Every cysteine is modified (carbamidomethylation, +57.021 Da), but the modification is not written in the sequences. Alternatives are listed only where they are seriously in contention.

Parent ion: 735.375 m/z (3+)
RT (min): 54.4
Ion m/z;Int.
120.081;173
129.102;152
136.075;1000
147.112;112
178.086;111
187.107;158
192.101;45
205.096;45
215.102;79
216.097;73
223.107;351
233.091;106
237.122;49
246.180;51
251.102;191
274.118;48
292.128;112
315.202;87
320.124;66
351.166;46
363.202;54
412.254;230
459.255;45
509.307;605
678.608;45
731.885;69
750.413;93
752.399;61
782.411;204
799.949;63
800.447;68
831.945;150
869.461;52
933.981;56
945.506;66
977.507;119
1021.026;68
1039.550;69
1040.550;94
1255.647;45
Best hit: YSSGFVTADM[+15.9949]IKEHLPPPAK [0.99]
Modifications: oxidation on M10
Formula: C100H154N24O30S
Cleavages seen: 10 of 19
Protein match: NADH-cytochrome b5 reductase 2 (CYB5R2, Q6BCY4)
Precursor neutral mass: 2203.103 Da
Order not fixed by the main ion series: G4-F5, A8-L15, P18-A19
Fragment ions: imm. F (120.081); y1-H2O (129.102); imm. Y (136.075); y1 (147.112); GF internal (205.096); a2 (223.107); b2-H2O (233.091); b2 (251.102); SGF-H2O internal (274.118); SGF internal (292.128); y3 (315.202); b3-H2O (320.124); PPPA internal (363.202); y4 (412.254); y5 (509.307); y13++ (731.885); y14-CH4SO++ (750.413); y14++ (782.411); y15-CH4SO++ (799.949); y15-CH4SO++ 13C (800.447); y15++ (831.945); y17++ (933.981); y18-CH4SO++ (945.506); y18++ (977.507); y19++ (1021.026)

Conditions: organism=Homo sapiens. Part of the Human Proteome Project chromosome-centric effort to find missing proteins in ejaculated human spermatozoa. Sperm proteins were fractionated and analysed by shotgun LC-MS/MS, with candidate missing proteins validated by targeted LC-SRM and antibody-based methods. Experimental condition: material: ejaculated spermatozoa. Proteins were digested with trypsin. These are HCD spectra.